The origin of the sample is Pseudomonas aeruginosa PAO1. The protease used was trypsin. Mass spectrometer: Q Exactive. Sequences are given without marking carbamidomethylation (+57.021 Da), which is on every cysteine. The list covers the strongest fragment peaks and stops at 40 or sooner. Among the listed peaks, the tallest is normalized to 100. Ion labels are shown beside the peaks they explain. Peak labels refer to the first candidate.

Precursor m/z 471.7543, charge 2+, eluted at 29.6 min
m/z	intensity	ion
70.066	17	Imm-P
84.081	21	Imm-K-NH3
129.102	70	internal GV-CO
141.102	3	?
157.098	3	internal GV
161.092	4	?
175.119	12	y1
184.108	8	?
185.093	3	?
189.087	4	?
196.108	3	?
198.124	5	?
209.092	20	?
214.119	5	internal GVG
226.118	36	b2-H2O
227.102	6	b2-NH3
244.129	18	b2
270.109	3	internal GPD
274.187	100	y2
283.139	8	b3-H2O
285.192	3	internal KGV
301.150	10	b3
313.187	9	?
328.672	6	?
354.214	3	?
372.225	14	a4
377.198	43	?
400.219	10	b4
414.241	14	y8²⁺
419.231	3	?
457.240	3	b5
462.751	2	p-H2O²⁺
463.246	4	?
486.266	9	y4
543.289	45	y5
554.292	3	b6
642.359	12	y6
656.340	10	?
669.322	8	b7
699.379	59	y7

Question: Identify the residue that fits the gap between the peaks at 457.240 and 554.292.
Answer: The gap amounts to 97.052; the matching residue is proline (P) at residue mass 97.053.

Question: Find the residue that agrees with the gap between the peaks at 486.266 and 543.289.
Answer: Difference 57.023, in line with glycine (G) (residue mass 57.021).

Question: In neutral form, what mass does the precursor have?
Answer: It is 941.494 Da, since (m/z − 1.00728) × 2 gives that value.

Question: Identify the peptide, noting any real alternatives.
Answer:
- DKGVGPDVR [0.99]

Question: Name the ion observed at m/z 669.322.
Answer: The ion at m/z 669.322 is b7, corresponding to the first 7 residues (DKGVGPD), charge 1+.

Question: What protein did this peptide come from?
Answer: PvdL (pvdL, Q9I157), residues 1172 to 1180.

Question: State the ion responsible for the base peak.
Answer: The identity of the m/z 274.187 peak is y2: the last 2 residues (VR), charge 1+.

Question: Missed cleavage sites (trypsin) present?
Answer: 1, C-terminal to K2.